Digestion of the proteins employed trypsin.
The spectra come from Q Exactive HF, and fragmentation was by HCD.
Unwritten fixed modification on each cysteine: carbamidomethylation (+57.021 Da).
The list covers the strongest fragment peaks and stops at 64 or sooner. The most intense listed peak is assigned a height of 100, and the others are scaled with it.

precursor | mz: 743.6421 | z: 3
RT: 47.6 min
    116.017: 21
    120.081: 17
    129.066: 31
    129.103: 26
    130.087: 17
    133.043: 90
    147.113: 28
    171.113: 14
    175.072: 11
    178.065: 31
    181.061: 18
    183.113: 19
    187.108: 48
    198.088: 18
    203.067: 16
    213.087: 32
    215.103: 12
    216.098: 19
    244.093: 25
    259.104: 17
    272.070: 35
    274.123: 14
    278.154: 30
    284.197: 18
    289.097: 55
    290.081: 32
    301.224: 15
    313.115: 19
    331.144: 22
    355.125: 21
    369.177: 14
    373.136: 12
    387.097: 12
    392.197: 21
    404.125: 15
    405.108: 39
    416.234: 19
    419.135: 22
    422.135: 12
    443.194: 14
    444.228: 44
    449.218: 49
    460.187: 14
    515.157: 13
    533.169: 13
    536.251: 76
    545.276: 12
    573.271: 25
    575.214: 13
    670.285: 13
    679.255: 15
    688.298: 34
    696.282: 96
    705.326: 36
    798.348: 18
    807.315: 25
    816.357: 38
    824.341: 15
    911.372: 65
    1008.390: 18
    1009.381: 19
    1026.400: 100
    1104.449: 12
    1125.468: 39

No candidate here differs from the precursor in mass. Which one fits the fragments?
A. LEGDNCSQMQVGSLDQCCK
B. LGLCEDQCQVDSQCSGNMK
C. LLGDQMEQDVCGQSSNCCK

B = LGLCEDQCQVDSQCSGNMK. How many b and y ions does each candidate match? 1 for A, 17 for B and 2 for C.

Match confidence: 99%
Fragment assignments:
147.113  y_1
278.154  y_2
392.197  y_3
449.218  y_4
536.251  y_5
696.282  y_6
824.341  y_7
911.372  y_8
1026.400  y_9
1125.468  y_10
171.113  b_2
284.197  b_3
444.228  b_4
573.271  b_5
688.298  b_6
816.357  b_7
1104.449  b_9
129.103  y_1-H2O
130.087  y_1-NH3
679.255  y_6-NH3
807.315  y_7-NH3
1008.390  y_9-H2O
1009.381  y_9-NH3
670.285  b_6-H2O
798.348  b_7-H2O
416.234  a_4
545.276  a_5
175.072  int(DS-CO)
187.108  int(VD-CO)
198.088  int(SQ-H2O)
203.067  int(DS)
215.103  int(VD)
216.098  int(SQ)
244.093  int(DQ)
259.104  int(SGN)
272.070  int(CE-H2O)
274.123  int(LC)
289.097  int(QC)
290.081  int(CE)
331.144  int(GLC)
355.125  int(EDQ-H2O)
373.136  int(EDQ)
387.097  int(CED-H2O)
404.125  int(DQC)
405.108  int(CED)
419.135  int(CSGN)
460.187  int(GLCE)
533.169  int(CEDQ)
133.043  immonium C(cam)